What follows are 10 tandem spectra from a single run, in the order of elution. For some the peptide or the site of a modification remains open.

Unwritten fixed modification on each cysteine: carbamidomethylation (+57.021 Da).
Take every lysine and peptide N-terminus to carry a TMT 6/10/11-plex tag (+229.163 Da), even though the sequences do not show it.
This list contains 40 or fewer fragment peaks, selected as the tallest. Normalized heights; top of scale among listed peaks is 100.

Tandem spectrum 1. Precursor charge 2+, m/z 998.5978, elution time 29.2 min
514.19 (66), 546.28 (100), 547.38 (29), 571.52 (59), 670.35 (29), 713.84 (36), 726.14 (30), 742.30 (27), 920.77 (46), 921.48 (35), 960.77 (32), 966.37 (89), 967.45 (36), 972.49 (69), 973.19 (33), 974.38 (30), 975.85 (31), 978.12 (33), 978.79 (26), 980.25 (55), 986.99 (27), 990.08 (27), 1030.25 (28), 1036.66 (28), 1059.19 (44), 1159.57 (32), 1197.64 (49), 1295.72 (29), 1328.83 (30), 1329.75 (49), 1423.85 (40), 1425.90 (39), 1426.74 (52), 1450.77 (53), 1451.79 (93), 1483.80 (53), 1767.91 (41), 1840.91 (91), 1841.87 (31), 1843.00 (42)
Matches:
  GVQGPP[+15.9949]GPTGKP[+15.9949]GK - less likely
Annotated peaks: [(514.19, "b_3"), (546.28, "y_3"), (547.38, "y_3 isotope"), (571.52, "b_4"), (713.84, "y_10^2"), (726.14, "b_11^2"), (742.30, "y_11^2"), (960.77, "y_5"), (1036.66, "b_9"), (1328.83, "y_9"), (1425.90, "y_10"), (1450.77, "b_11")]

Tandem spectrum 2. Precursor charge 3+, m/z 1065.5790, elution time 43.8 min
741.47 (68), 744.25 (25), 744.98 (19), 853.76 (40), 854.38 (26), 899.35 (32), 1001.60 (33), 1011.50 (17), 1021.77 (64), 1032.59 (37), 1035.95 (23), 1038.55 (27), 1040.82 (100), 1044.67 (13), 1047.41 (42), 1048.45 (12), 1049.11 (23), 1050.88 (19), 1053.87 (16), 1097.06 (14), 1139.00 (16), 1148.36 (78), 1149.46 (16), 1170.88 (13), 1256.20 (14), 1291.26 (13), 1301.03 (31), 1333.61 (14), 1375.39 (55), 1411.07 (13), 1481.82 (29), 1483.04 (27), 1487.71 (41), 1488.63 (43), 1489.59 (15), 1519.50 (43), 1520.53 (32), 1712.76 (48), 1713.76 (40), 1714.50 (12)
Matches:
  GSAPAASQPAGKPQPGPSTATGPQPAGPPR via the M+1 peak - highly likely
Monoisotopic mass: 3192.7046 Da | Share of listed intensity explained: 46% | Protein match: Protein bassoon (BSN, Q9UPA5) | Position in protein: 3809-3838 | Species: Homo sapiens
Annotated peaks: [(741.47, "b_12^2"), (744.25, "y_16^2"), (854.38, "b_14^2"), (899.35, "b_8"), (1035.95, "y_19^2"), (1148.36, "y_22^2"), (1291.26, "y_25^2"), (1301.03, "b_24^2"), (1333.61, "y_14"), (1375.39, "y_27^2"), (1411.07, "y_28^2"), (1481.82, "b_12"), (1487.71, "y_16"), (1488.63, "y_16 isotope"), (1712.76, "y_18"), (1713.76, "y_18 isotope")]

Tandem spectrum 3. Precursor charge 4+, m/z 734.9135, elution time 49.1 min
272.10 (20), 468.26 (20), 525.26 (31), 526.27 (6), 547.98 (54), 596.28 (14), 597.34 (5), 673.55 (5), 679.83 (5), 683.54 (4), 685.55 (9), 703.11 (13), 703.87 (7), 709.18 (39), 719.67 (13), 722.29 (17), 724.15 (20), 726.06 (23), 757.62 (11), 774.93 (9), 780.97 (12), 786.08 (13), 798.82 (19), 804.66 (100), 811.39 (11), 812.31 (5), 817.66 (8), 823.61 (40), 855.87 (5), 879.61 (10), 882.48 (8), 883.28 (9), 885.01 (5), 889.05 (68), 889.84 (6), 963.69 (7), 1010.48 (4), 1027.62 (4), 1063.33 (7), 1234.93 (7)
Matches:
  QGPPQKPPGPAGPTRQ[+0.9840]ASQAGPVPR via the M+1 peak - about even
  Q[+0.9840]GPPQKPPGPAGPTRQASQAGPVPR via the M+1 peak - less likely
  QGPPQ[+0.9840]KPPGPAGPTRQASQAGPVPR via the M+1 peak - less likely
  QGPPQKPPGPAGPTRQASQAGPVPR via the M+2 peak - less likely
Deamidation and a 13C precursor both add about 1 Da.
Protein match: Synapsin-1 (SYN1, P17600) | Position in protein: 588-612 | Species: Homo sapiens
Annotated peaks, assuming the first: [(272.10, "y_2"), (468.26, "y_4"), (525.26, "y_5"), (526.27, "y_5 isotope"), (547.98, "b_6^2"), (596.28, "y_6"), (597.34, "y_6 isotope"), (673.55, "b_9^2"), (683.54, "y_13^2"), (685.55, "b_16^3"), (709.18, "b_17^3"), (722.29, "b_10^2"), (757.62, "b_11^2"), (780.97, "b_19^3"), (786.08, "b_12^2"), (804.66, "b_20^3"), (811.39, "y_8"), (812.31, "y_8 isotope"), (823.61, "b_21^3"), (855.87, "b_22^3"), (882.48, "y_9"), (885.01, "b_14^2"), (889.05, "b_23^3"), (1027.62, "b_16^2"), (1063.33, "b_17^2"), (1234.93, "b_21^2")]

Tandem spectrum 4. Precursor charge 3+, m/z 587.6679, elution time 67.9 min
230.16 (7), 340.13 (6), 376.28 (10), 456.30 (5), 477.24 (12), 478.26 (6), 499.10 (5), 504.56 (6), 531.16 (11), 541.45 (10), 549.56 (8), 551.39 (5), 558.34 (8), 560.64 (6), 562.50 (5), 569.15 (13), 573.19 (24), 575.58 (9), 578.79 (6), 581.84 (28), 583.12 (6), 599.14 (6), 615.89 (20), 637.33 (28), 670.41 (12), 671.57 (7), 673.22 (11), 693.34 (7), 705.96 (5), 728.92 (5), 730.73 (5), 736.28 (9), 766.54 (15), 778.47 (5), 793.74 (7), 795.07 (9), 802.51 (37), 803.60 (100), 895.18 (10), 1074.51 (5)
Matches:
  WDRPQIVCTK - almost certain
Monoisotopic mass: 1759.9809 Da | Share of listed intensity explained: 28% | Protein match: Neurocan core protein (NCAN, O14594) | Position in protein: 1264-1273 | Species: Homo sapiens
Annotated peaks: [(376.28, "y_1"), (477.24, "y_2"), (531.16, "b_2"), (581.84, "parent-H2O^3"), (615.89, "y_8^2"), (637.33, "y_3"), (673.22, "y_9^2"), (693.34, "b_9^2"), (736.28, "y_4"), (1074.51, "y_7")]

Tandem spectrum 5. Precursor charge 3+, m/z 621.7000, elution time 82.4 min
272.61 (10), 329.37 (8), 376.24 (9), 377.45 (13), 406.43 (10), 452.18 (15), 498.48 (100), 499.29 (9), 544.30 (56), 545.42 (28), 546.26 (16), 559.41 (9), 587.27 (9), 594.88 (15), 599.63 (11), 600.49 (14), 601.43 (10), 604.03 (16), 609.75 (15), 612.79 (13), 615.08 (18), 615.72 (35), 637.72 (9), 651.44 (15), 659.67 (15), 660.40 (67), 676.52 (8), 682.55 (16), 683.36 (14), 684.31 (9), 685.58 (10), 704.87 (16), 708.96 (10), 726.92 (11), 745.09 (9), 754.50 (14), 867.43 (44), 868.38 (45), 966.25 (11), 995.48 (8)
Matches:
  GPQGLGQ[+0.9840]PSGPLPAK - less likely
  GPQ[+0.9840]GLGQPSGPLPAK - less likely
  GPQGLGQPSGPLPAK via the M+1 peak - less likely
Protein match: Protein bassoon (BSN, Q9UPA5) | Position in protein: 557-571 | Species: Homo sapiens
Annotated peaks, assuming the first: [(329.37, "y_4^2"), (376.24, "y_1"), (406.43, "y_6^2"), (498.48, "y_8^2"), (544.30, "y_3"), (594.88, "b_11-H2O^2"), (604.03, "b_11^2"), (615.72, "parent-H2O^3"), (651.44, "b_12-H2O^2"), (660.40, "b_12^2"), (676.52, "y_12^2"), (682.55, "b_5"), (708.96, "b_13^2"), (754.50, "y_5"), (868.38, "b_7"), (995.48, "y_8")]

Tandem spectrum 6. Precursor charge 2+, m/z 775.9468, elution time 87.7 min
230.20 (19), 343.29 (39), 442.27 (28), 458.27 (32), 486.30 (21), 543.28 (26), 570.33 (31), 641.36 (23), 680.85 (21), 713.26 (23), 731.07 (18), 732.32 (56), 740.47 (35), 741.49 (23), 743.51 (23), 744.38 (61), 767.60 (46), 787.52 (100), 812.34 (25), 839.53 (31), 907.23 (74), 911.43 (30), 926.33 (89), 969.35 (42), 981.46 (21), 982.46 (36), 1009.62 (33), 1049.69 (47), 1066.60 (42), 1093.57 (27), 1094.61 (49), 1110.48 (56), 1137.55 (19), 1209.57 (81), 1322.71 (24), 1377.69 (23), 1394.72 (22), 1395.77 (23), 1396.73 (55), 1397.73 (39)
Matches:
  GQAGPP[+15.9949]GIGIP[+15.9949]GLR - less likely
Annotated peaks: [(458.27, "y_4 or a_3"), (486.30, "b_3"), (543.28, "b_4"), (911.43, "y_9"), (1093.57, "b_10")]

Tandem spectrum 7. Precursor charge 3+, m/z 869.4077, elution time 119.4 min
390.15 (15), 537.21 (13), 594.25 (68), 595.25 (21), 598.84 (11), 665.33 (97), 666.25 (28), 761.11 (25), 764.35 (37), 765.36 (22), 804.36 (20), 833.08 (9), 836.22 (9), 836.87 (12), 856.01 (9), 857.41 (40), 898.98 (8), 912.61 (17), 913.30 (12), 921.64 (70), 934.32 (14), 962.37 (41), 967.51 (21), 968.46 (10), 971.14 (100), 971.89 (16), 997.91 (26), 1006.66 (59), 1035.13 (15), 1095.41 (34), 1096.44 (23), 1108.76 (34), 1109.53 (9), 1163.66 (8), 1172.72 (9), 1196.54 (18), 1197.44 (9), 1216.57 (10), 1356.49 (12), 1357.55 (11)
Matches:
  AGMEWYQTCSNN[+0.9840]GLVAGFQSR - more likely than not
  AGMEWYQTCSNNGLVAGFQSR via the M+1 peak - less likely
  AGMEWYQTCSN[+0.9840]NGLVAGFQSR - less likely
Protein match: Dermatopontin (DPT, Q07507) | Position in protein: 98-118 | Species: Homo sapiens
Annotated peaks, assuming the first: [(390.15, "y_3"), (537.21, "y_4"), (594.25, "y_5"), (595.25, "y_5 isotope"), (598.84, "b_8^2"), (665.33, "y_6"), (666.25, "y_6 isotope"), (764.35, "y_7"), (765.36, "y_7 isotope"), (804.36, "b_5"), (836.87, "b_12^2"), (921.64, "b_14^2"), (934.32, "y_9"), (962.37, "b_15-H2O^2"), (967.51, "b_6"), (968.46, "b_6 isotope"), (971.14, "b_15^2"), (997.91, "b_16-H2O^2"), (1006.66, "b_16^2"), (1095.41, "b_7"), (1096.44, "b_7 isotope"), (1108.76, "b_18^2"), (1163.66, "y_11"), (1196.54, "b_8"), (1197.44, "b_8 isotope"), (1216.57, "b_20^2"), (1356.49, "b_9"), (1357.55, "b_9 isotope")]

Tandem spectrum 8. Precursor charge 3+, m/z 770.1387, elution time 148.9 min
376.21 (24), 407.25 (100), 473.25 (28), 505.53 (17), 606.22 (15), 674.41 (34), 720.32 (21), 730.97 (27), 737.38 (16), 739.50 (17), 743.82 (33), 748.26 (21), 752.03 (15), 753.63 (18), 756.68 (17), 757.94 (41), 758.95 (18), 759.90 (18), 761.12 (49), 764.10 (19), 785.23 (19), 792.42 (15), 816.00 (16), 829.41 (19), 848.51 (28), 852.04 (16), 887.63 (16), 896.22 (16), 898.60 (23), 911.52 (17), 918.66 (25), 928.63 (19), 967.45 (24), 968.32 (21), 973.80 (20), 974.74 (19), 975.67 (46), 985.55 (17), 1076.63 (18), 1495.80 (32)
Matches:
  EPLTIQVLTVGN[+0.9840]ALRPK - more likely than not
Annotated peaks: [(376.21, "y_1"), (407.25, "y_5^2"), (473.25, "y_2"), (739.50, "b_12-H2O^2"), (748.26, "b_12^2"), (911.52, "b_6"), (918.66, "b_15^2"), (928.63, "y_6"), (967.45, "y_7-H2O or b_16^2"), (975.67, "y_16^2"), (985.55, "y_7"), (1495.80, "b_12")]

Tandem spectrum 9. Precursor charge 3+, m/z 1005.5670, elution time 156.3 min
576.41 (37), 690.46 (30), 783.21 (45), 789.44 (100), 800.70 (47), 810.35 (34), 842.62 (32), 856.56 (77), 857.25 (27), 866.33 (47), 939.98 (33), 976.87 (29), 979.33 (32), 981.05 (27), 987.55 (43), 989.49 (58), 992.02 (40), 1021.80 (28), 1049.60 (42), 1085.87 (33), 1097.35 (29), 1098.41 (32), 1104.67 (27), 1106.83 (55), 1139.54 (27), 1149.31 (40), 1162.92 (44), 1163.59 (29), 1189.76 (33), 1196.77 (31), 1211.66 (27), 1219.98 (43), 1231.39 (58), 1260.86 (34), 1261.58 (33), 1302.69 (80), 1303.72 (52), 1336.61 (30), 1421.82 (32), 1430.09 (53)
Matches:
  LSQERPGVLLNQFPCENLLTVK via the M+1 peak - less likely
  LSQERPGVLLNQFPCEN[+0.9840]LLTVK - less likely
Annotated peaks, assuming the first: [(576.41, "y_3"), (783.21, "b_12^2"), (789.44, "y_11^2"), (856.56, "b_13^2"), (1049.60, "b_16^2"), (1106.83, "b_17^2"), (1162.92, "b_18^2"), (1219.98, "b_19^2"), (1302.69, "y_9"), (1303.72, "y_9 isotope"), (1336.61, "y_21^2")]

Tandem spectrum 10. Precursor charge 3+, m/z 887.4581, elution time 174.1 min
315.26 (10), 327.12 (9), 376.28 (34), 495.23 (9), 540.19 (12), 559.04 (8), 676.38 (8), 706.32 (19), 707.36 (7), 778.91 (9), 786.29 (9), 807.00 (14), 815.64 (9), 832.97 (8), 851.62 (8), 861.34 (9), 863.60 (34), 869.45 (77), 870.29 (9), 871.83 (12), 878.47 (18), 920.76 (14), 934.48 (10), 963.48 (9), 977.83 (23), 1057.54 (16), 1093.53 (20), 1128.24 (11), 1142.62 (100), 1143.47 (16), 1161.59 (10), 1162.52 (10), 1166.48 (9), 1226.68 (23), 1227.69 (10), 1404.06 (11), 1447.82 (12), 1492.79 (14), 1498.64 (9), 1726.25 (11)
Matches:
  LWVDTCSEMFGGLDICAVK via the M+1 peak - about even
Annotated peaks: [(315.26, "a_1"), (376.28, "y_1"), (676.38, "b_9^2"), (706.32, "y_4"), (707.36, "y_4 isotope"), (807.00, "b_12^2"), (863.60, "b_13^2"), (920.76, "b_14^2"), (934.48, "y_6"), (977.83, "b_15^2"), (1142.62, "b_18^2"), (1161.59, "y_9"), (1498.64, "b_10")]

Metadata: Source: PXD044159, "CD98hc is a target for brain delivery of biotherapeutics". Sample: Homo sapiens. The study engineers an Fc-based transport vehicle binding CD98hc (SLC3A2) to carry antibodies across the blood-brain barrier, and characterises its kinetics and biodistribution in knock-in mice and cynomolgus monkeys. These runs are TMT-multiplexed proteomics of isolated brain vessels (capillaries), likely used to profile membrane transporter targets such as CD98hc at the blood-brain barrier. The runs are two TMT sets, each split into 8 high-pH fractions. Protease: trypsin. The mass spectrometer used was Orbitrap Fusion, with CID as the fragmentation method. Low-resolution MS/MS; allow 0.5 m/z on fragment masses.